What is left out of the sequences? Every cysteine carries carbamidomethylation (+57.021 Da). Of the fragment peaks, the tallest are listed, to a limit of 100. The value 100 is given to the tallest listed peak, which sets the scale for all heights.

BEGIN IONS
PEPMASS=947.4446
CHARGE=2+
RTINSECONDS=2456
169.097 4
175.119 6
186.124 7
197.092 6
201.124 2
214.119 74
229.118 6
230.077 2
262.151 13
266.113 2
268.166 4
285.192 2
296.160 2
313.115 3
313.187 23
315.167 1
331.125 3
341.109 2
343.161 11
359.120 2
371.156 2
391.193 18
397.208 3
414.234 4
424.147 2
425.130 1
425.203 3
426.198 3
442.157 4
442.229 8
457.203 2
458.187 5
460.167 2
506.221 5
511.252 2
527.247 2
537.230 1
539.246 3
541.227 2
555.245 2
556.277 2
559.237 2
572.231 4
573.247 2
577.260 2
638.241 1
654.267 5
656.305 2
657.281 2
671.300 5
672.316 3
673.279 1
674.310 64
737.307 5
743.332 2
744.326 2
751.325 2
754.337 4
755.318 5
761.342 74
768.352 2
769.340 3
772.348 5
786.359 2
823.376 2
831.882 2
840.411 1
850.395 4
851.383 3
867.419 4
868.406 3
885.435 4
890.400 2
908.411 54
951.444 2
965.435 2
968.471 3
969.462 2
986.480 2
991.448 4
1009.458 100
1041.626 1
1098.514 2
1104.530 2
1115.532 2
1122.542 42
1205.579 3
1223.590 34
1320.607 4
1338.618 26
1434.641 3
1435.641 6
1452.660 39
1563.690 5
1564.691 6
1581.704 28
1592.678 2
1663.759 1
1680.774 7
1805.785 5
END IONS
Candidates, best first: {"VNVENDTLTFSPADESR": "confident"}
Modifications: none; Explained intensity: 91%; Backbone bonds with an ion: 15 of 16; Protein match: Large ribosomal subunit protein uL6 (rplF, Q0K634); Order taken from the database: V1-N2
Peak annotations:
y(9)	1009.46
b(2)	214.12
y(7)	761.34
y(6)	674.31
y(8)	908.41
y(10)	1122.54
y(13)	1452.66
y(11)	1223.59
y(14)	1581.70
y(12)	1338.62
b(3)	313.19
y(3)	391.19
y(2)	262.15
NVE internal	343.16
b(4)	442.23
a(2)	186.12
y(15)	1680.77
VE internal	229.12
b(2)-NH3	197.09
y(14)-NH3	1564.69
y(1)	175.12
y(13)-NH3	1435.64
b(7)	772.35
b(7)-NH3	755.32
y(14)-H2O	1563.69
b(6)	671.30
VEND internal	458.19
y(4)	506.22
b(6)-NH3	654.27
PA internal	169.10
a(4)	414.23
y(12)-H2O	1320.61
b(7)-H2O	754.34
y(9)-H2O	991.45
b(8)	885.44
b(8)-H2O	867.42
b(5)-NH3	539.25
y(13)-H2O	1434.64
b(8)-NH3	868.41
b(9)-H2O	968.47
b(4)-NH3	425.20
y(11)-H2O	1205.58
NDT-H2O internal	313.12
NDT internal	331.13
SPAD internal	371.16
NVEN internal	457.20
b(5)	556.28
y(5)	577.26
END internal	359.12
y(7)-H2O	743.33
VE-CO internal	201.12
y(6)-NH3	657.28
b(9)-NH3	969.46
END-H2O internal	341.11
b(9)	986.48
y(6)-H2O	656.31
b(10)-H2O	1115.53
y(10)-H2O	1104.53
y(8)-H2O	890.40
ND internal	230.08
ENDT internal	460.17
y(15)-H2O(2+)	831.88
b(3)-NH3	296.16
a(3)	285.19
y(15)-NH3	1663.76

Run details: The sample derives from Cupriavidus necator H16. Sample details: strain: H16 (DSM 428); genome: GCA_000009285.2; material: whole cells; setting: chemostat steady state; medium: minimal medium, ammonium limitation (fructose carbon source); dilution rate: 0.20 per hour. Enzyme: trypsin. Note that the data were acquired on Q Exactive HF with HCD fragmentation.